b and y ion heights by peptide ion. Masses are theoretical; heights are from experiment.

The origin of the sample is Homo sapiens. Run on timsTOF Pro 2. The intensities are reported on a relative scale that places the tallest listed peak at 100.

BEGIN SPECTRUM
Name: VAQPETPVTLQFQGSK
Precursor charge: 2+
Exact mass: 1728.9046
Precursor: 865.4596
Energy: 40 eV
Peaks
• 299.171, 54 (b3)
• 396.224, 52 (b4)
• 419.225, 90 (y4)
• 525.267, 17 (b5)
• 566.293, 8 (y5)
• 626.314, 45 (b6)
• 694.352, 100 (y6)
• 807.436, 38 (y7)
• 908.484, 64 (y8)
• 1007.552, 51 (y9)
• 1036.567, 23 (b10)
• 1104.605, 36 (y10)
• 1205.652, 30 (y11)
• 1431.748, 71 (y13)
• 1630.844, 59 (y15)
END SPECTRUM

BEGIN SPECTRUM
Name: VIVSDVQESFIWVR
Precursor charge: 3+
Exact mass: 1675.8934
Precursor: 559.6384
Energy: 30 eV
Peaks
• 573.351, 81 (y4)
• 720.419, 52 (y5)
• 732.878, 100 (y12++)
• 807.451, 62 (y6)
• 936.494, 69 (y7)
END SPECTRUM

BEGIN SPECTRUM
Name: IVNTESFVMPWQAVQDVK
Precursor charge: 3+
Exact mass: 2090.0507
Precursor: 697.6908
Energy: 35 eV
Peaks
• 361.208, 52 (y3)
• 489.267, 50 (y4)
• 535.785, 100 (y9++)
• 557.293, 71 (b5)
• 588.335, 44 (y5)
• 644.325, 5 (b6)
• 659.372, 62 (y6)
• 787.431, 71 (y7)
• 791.393, 52 (b7)
• 890.462, 38 (b8)
• 973.510, 76 (y8)
• 1021.502, 70 (b9)
• 1070.563, 69 (y9)
END SPECTRUM

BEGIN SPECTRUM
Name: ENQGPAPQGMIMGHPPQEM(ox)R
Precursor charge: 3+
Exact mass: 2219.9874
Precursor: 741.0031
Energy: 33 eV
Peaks
• 322.154, 38 (y2)
• 372.151, 54 (b3)
• 429.173, 83 (b4)
• 484.224, 71 (y8++)
• 549.745, 58 (y9++)
• 579.255, 29 (y4)
• 597.263, 42 (b6)
• 700.318, 58 (y12++)
• 764.347, 39 (y13++)
• 773.350, 60 (b15++)
• 773.361, 43 (y6)
• 812.873, 100 (y14++)
• 896.918, 51 (y16++)
• 925.429, 58 (y17++)
• 967.441, 42 (y8)
• 989.458, 45 (y18++)
END SPECTRUM

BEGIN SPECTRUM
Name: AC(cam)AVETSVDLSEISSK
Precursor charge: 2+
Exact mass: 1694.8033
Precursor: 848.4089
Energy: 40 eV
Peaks
• 232.075, 78 (b2)
• 303.112, 67 (b3)
• 402.181, 100 (b4)
• 434.261, 22 (y4)
• 531.223, 95 (b5)
• 563.304, 51 (y5)
• 632.271, 96 (b6)
• 650.336, 94 (y6)
• 719.303, 60 (b7)
• 763.420, 51 (y7)
• 878.447, 48 (y8)
• 977.515, 49 (y9)
• 1046.482, 36 (b10)
• 1064.547, 45 (y10)
• 1165.595, 44 (y11)
• 1294.637, 38 (y12)
• 1393.706, 29 (y13)
• 1462.673, 36 (b14)
END SPECTRUM

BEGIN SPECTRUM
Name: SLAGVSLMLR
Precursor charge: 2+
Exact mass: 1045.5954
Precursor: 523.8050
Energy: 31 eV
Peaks
• 201.123, 16 (b2)
• 329.182, 39 (b4)
• 419.243, 41 (y3)
• 428.250, 32 (b5)
• 532.328, 38 (y4)
• 619.360, 47 (y5)
• 718.428, 33 (y6)
• 775.449, 64 (y7)
• 846.487, 100 (y8)
END SPECTRUM

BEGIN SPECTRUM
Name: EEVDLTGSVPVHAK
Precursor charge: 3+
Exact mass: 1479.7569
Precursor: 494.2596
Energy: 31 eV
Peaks
• 276.169, 25 (y5++)
• 355.209, 23 (y3)
• 454.277, 24 (y4)
• 551.330, 100 (y5)
• 586.272, 16 (b5)
• 650.398, 21 (y6)
• 794.452, 34 (y8)
• 895.500, 12 (y9)
END SPECTRUM

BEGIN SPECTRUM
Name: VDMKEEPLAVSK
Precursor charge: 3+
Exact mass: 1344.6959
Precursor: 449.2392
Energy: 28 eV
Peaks
• 234.145, 84 (y2)
• 346.143, 60 (b3)
• 404.250, 61 (y4)
• 500.787, 63 (y9++)
• 517.334, 36 (y5)
• 566.308, 92 (y10++)
• 600.302, 45 (b11++)
• 603.281, 69 (b5)
• 614.387, 67 (y6)
• 623.821, 100 (y11++)
• 732.323, 47 (b6)
• 829.376, 49 (b7)
• 872.472, 26 (y8)
• 1000.567, 33 (y9)
• 1013.497, 84 (b9)
END SPECTRUM